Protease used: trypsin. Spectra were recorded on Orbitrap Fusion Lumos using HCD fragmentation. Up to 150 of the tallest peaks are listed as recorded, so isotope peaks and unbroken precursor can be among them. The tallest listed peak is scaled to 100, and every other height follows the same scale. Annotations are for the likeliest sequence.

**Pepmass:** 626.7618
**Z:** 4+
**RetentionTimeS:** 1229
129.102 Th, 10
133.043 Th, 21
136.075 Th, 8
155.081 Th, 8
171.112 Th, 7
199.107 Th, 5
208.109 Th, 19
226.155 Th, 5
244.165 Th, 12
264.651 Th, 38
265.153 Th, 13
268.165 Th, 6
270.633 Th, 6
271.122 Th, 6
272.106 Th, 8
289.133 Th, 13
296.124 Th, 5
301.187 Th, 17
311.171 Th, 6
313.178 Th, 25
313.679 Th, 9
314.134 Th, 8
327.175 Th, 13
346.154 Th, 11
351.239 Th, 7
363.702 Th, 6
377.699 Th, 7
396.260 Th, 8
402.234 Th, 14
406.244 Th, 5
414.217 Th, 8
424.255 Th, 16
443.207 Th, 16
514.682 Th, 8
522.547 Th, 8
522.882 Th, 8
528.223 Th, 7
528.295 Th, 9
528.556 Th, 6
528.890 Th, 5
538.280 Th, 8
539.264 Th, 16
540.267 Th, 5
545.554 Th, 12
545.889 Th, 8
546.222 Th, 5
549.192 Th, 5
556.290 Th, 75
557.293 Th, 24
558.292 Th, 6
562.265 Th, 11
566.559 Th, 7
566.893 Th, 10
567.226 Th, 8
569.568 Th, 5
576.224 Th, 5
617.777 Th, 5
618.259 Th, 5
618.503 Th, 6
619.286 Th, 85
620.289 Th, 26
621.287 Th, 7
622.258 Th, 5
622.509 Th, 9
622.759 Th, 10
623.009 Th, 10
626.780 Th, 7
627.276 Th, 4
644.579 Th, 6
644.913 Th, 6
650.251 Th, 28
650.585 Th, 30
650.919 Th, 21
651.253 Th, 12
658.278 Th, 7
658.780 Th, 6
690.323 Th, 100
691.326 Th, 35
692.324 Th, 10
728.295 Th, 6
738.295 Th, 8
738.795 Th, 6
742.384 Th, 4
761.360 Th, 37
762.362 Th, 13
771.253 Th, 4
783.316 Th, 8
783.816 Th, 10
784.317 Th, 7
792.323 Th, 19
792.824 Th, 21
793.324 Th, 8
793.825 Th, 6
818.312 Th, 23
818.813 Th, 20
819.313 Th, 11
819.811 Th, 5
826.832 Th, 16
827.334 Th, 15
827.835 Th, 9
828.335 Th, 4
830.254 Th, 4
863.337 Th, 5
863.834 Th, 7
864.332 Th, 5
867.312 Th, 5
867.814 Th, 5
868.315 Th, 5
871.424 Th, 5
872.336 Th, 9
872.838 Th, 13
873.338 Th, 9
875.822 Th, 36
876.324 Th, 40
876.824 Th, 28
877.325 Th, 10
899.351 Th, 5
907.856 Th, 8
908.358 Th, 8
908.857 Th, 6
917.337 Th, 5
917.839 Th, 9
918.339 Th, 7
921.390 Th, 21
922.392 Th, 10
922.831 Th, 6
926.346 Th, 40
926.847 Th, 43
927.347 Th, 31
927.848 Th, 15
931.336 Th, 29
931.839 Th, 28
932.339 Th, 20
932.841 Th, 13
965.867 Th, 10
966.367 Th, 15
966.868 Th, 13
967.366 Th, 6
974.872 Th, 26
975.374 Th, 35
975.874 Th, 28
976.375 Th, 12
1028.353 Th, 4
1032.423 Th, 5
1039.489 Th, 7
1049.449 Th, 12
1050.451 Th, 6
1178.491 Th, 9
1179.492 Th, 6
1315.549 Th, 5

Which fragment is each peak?
129.102 = y1-H2O, 133.043 = a1, 155.081 = internal-GP, 171.112 = internal-PT-CO, 199.107 = internal-PT, 226.155 = y2-H2O, 244.165 = y2, 268.165 = internal-GPL, 271.122 = b2-H2O, 272.106 = b2-NH3, 289.133 = b2, 296.124 = internal-PTD-H2O, 301.187 = y3, 314.134 = internal-PTD, 327.175 = b6++, 346.154 = b3, 377.699 = b7++, 396.260 = internal-KGPL, 402.234 = y4, 443.207 = b4, 528.295 = a5, 538.280 = b5-H2O, 539.264 = b5-NH3, 540.267 = b5-NH3 M+1, 556.290 = b5, 557.293 = b5 M+1, 558.292 = b5 M+2, 562.265 = y5, 619.286 = y6, 620.289 = y6 M+1, 621.287 = y6 M+2, 622.258 = p-H2O++++, 622.509 = p-NH3++++, 622.759 = p-NH3++++ M+1, 623.009 = p-NH3++++ M+2, 650.251 = y17+++, 650.585 = y17+++ M+1, 650.919 = y17+++ M+2, 651.253 = y17+++ M+3, 658.278 = y12++, 658.780 = y12++ M+1, 690.323 = y7, 691.326 = y7 M+1, 692.324 = y7 M+2, 728.295 = b12++, 738.295 = y13++, 738.795 = y13++ M+1, 761.360 = y8, 762.362 = y8 M+1, 771.253 = internal-PTDC(+57.02)C(+57.02)H, 783.316 = b13-H2O++, 783.816 = b13-NH3++, 784.317 = b13-NH3++ M+1, 792.323 = b13++, 792.824 = b13++ M+1, 793.324 = b13++ M+2, 793.825 = b13++ M+3, 818.312 = y14++, 818.813 = y14++ M+1, 819.313 = y14++ M+2, 819.811 = y14++ M+3, 863.337 = b14-H2O++, 863.834 = b14-H2O++ M+1, 864.332 = b14-H2O++ M+2, 867.312 = y15-NH3++, 867.814 = y15-NH3++ M+1, 868.315 = y15-NH3++ M+2, 872.336 = b14++, 872.838 = b14++ M+1, 873.338 = b14++ M+2, 875.822 = y15++, 876.324 = y15++ M+1, 876.824 = y15++ M+2, 877.325 = y15++ M+3, 899.351 = b15-NH3++, 907.856 = b15++, 908.358 = b15++ M+1, 908.857 = b15++ M+2, 917.337 = y16-H2O++, 917.839 = y16-NH3++, 918.339 = y16-NH3++ M+1, 921.390 = y9, 922.392 = y9 M+1, 926.346 = y16++, 926.847 = y16++ M+1, 927.347 = y16++ M+2, 927.848 = y16++ M+3, 965.867 = y17-H2O++, 966.367 = y17-NH3++, 966.868 = y17-NH3++ M+1, 967.366 = y17-NH3++ M+2, 974.872 = y17++, 975.374 = y17++ M+1, 975.874 = y17++ M+2, 976.375 = y17++ M+3, 1032.423 = y10-NH3, 1049.449 = y10, 1050.451 = y10 M+1, 1178.491 = y11, 1179.492 = y11 M+1, 1315.549 = y12

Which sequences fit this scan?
{"C(+57.02)KGPLPTDC(+57.02)C(+57.02)HEQC(+57.02)AAGC(+57.02)TGPK": "confident"}

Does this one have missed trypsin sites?
1: after K2.

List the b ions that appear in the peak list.
b2, b3, b4, b5, b6, b7, b12, b13, b14 and b15.

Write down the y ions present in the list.
y2, y3, y4, y5, y6, y7, y8, y9, y10, y11, y12, y13, y14, y15, y16 and y17.

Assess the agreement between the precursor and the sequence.
The error is +0.4 ppm relative to the theoretical m/z of 626.7615.